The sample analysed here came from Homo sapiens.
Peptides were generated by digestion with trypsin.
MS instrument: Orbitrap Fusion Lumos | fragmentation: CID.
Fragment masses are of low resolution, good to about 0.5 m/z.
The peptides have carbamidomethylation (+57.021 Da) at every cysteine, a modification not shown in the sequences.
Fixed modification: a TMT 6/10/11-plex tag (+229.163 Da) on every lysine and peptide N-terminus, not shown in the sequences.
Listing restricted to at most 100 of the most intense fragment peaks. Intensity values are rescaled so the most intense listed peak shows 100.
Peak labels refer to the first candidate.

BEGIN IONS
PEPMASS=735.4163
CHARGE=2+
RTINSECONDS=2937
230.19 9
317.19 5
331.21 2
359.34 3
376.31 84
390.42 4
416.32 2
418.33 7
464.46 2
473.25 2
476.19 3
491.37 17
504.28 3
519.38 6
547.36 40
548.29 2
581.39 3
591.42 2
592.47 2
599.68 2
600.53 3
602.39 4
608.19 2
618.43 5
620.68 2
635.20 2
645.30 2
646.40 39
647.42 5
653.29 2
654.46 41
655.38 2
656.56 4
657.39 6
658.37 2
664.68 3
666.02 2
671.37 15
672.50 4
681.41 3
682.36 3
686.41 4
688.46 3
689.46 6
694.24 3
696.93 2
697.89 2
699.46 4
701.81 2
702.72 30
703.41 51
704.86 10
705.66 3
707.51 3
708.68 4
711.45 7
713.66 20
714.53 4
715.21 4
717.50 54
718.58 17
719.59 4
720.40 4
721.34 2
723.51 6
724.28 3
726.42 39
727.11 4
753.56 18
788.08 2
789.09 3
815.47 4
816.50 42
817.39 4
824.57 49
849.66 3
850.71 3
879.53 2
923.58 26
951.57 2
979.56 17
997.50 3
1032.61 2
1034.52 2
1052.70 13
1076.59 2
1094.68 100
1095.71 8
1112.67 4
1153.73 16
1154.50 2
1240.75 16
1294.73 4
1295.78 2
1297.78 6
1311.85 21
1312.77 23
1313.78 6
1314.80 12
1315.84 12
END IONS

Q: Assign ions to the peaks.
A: 376.31 (y1+ +K) | 491.37 (y2+ +D) | 654.46 (y3+ +Y) | 753.56 (y4+ +V) | 824.57 (y5+ +A) | 923.58 (y6+ +V) | 1052.70 (y7+ +E) | 1153.73 (y8+ +T) | 317.19 (b1+ +S) | 418.33 (b2+ +T) | 547.36 (b3+ +E) | 646.40 (b4+ +V) | 717.50 (b5+ +A) | 816.50 (b6+ +V) | 979.56 (b7+ +Y) | 1094.68 (b8+ +D) | 359.34 (y1-NH3+) | 699.46 (b5-H2O+) | 1076.59 (b8-H2O+) | 390.42 (a2+) | 519.38 (a3+) | 618.43 (a4+) | 689.46 (a5+) | 951.57 (a7+) | 726.42 (precursor-H2O++) | 548.29 (b3+ M+1) | 647.42 (b4+ M+1) | 655.38 (y3+ M+1) | 718.58 (b5+ M+1) | 817.39 (b6+ M+1) | 1095.71 (b8+ M+1)

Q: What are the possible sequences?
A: STEVAVYDK (confident)

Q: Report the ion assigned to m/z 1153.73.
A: m/z 1153.73 is due to y8+, that is, the last 8 residues (TEVAVYDK), charge 1+.

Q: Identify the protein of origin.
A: E2F-associated phosphoprotein (EAPP, Q56P03), residues 263 to 271.